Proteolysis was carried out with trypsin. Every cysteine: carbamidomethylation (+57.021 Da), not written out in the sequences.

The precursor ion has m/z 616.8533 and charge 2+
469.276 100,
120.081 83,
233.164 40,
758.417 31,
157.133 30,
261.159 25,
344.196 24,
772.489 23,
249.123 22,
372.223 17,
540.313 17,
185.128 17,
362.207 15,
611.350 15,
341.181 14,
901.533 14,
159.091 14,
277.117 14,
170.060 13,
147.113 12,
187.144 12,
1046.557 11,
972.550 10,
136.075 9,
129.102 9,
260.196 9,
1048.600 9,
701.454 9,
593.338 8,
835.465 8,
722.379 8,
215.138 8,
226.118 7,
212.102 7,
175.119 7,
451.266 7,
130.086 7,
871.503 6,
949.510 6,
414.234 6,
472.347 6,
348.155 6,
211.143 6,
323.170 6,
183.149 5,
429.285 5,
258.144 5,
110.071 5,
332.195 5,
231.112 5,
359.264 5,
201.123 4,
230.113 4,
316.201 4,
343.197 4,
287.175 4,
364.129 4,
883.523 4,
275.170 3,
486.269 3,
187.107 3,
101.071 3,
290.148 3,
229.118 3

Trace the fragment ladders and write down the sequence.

A neutral mass of 1231.692 Da follows from the precursor at m/z 616.8533 with charge 2+.

y series, C-terminal residue first, counted from water plus a proton (19.018):
y1 147.113: +128.095 = K
y2 275.170: +128.057 = Q
y3 372.223: +97.053 = P
y4 469.276: +97.053 = P
y5 540.313: +71.037 = A
y6 611.350: +71.037 = A
y7 758.417: +147.067 = F
y8 871.503: +113.086 = L/I
y9 972.550: +101.047 = T
From the final y ion to the full peptide (MH+): 260.15 = possibly F + L/I

The b-ion series, read from the N-terminus, with a start of 1.007 (one proton):
b2 261.159: +260.152 = possibly F + L/I
b3 362.207: +101.048 = T

Result: <gap 260.152>TLFAAPPQK, incomplete where a mass is shown. Read L as L or I.

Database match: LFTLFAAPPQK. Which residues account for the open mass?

260.152 Da is LF, whose residues add up to 260.152.
The whole peptide comes to 1231.696 Da, against 1231.692 measured.

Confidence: firm
What each peak is:
- 469.276: y4
- 120.081: immonium F
- 233.164: a2
- 758.417: y7
- 261.159: b2
- 344.196: b3-H2O
- 249.123: internal FT
- 372.223: y3
- 540.313: y5
- 362.207: b3
- 611.350: y6
- 147.113: y1
- 187.144: internal TL-CO
- 972.550: y9
- 129.102: y1-H2O
- 215.138: internal TL
- 226.118: internal PQ
- 451.266: y4-H2O
- 130.086: y1-NH3
- 871.503: y8
- 323.170: internal PPQ
- 258.144: y2-NH3
- 332.195: internal LFA
- 231.112: internal FT-H2O
- 275.170: y2
- 101.071: immonium Q
- 290.148: internal FAA